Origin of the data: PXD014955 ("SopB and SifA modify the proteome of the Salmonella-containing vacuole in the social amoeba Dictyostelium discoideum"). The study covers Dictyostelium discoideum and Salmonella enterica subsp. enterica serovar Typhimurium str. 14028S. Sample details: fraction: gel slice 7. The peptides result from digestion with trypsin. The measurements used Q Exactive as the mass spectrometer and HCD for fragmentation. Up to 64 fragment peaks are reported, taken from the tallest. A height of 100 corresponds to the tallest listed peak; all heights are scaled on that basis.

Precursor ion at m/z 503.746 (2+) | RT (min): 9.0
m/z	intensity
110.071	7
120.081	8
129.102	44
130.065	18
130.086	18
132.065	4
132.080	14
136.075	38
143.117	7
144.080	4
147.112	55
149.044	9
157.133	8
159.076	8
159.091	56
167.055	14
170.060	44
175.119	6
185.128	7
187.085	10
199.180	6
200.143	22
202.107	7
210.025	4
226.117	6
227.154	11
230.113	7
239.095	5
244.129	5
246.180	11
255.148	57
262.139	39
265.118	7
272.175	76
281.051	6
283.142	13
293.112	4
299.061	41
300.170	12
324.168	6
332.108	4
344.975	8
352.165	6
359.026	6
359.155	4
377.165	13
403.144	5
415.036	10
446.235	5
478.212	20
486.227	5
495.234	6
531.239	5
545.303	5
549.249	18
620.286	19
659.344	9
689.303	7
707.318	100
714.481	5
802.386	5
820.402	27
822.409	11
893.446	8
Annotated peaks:
  129.102 y1-H2O
  130.086 y1-NH3
  147.112 y1
  159.076 internal SA
  159.091 imm W
  230.113 internal SAA
  244.129 y2-H2O
  262.139 y2
  272.175 a2
  300.170 b2
  332.108 internal TDD
  359.155 y3-H2O
  377.165 y3
  403.144 internal ATDD
  478.212 y4
  495.234 precursor-NH3^2
  531.239 y5-H2O
  549.249 y5
  620.286 y6
  689.303 y7-H2O
  707.318 y7
  802.386 y8-H2O
  820.402 y8
Peptide candidates:
  WLSAATDDK [firm]
Modifications: none
Calculated mass: 1005.4767 Da
Share of listed intensity explained: 53%
Bond coverage: 8 of 8
Source protein: Small ribosomal subunit protein RACK1 (gpbB, P46800)
Residues: 253-261
Protein's organism: Dictyostelium discoideum